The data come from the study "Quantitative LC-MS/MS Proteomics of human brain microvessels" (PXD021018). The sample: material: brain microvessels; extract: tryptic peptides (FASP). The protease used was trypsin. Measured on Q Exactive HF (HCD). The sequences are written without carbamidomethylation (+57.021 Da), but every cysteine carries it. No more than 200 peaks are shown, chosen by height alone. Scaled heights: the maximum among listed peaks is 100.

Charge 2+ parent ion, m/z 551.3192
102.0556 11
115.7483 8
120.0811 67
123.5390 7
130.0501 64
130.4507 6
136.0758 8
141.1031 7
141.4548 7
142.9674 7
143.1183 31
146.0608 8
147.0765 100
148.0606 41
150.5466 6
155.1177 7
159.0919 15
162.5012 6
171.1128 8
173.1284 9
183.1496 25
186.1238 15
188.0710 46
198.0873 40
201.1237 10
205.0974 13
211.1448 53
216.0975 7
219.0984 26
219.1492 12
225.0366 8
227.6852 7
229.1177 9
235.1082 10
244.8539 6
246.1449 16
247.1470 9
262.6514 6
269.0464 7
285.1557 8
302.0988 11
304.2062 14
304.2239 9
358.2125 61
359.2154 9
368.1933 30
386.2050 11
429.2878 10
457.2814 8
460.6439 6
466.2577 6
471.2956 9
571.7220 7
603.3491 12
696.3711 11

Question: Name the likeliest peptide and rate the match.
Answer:
1. GLNTIPLFVQ, 99%

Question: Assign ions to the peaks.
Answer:
120.0811	imm(F)
130.0501	y1-NH3
143.1183	a2
147.0765	y1
171.1128	b2
229.1177	y2-NH3
246.1449	y2
285.1557	b3
358.2125	internal-PLF
359.2154	internal-PLF iso1
368.1933	b4-H2O
386.2050	b4
457.2814	internal-PLFV
471.2956	internal-IPLF
603.3491	y5

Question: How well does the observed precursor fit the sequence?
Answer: m/z (calc) = 551.3188; error = +0.8 ppm.